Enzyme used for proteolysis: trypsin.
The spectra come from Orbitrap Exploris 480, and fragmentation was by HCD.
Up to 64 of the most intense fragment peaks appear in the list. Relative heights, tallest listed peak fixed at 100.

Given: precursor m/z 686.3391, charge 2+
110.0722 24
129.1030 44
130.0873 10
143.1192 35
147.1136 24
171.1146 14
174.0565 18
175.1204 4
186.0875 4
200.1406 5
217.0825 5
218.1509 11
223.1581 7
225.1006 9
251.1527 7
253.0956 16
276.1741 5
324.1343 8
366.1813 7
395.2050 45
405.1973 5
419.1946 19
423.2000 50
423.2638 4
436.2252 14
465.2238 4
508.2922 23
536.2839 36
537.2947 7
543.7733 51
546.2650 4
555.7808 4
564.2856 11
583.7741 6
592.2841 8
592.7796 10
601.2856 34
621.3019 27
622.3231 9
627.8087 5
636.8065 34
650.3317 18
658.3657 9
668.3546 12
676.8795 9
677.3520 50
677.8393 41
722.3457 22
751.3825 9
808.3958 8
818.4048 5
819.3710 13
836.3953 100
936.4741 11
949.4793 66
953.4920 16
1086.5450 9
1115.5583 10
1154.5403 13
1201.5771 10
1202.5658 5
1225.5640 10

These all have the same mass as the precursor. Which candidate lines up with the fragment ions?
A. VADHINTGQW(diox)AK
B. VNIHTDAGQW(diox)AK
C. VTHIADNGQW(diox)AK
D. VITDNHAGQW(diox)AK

A, that is, VADHINTGQW(diox)AK.

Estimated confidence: fairly confident
Annotated peaks:
147.1136 → y1
218.1509 → y2
436.2252 → y3
564.2856 → y4
621.3019 → y5
722.3457 → y6
836.3953 → y7
949.4793 → y8
1086.5450 → y9
543.7733 → y9²⁺
1201.5771 → y10
601.2856 → y10²⁺
636.8065 → y11²⁺
171.1146 → b2
423.2000 → b4
536.2839 → b5
650.3317 → b6
751.3825 → b7
808.3958 → b8
936.4741 → b9
1154.5403 → b10
1225.5640 → b11
129.1030 → y1-H2O
130.0873 → y1-NH3
200.1406 → y2-H2O
419.1946 → y3-NH3
819.3710 → y7-NH3
592.2841 → y10-H2O²⁺
592.7796 → y10-NH3²⁺
627.8087 → y11-H2O²⁺
405.1973 → b4-H2O
143.1192 → a2
395.2050 → a4
508.2922 → a5
677.8393 → p-NH3²⁺
186.0875 → internal GQ
223.1581 → internal HI-CO
225.1006 → internal DH-CO
251.1527 → internal HI
253.0956 → internal DH
324.1343 → internal ADH
366.1813 → internal DHI
110.0722 → imm(H)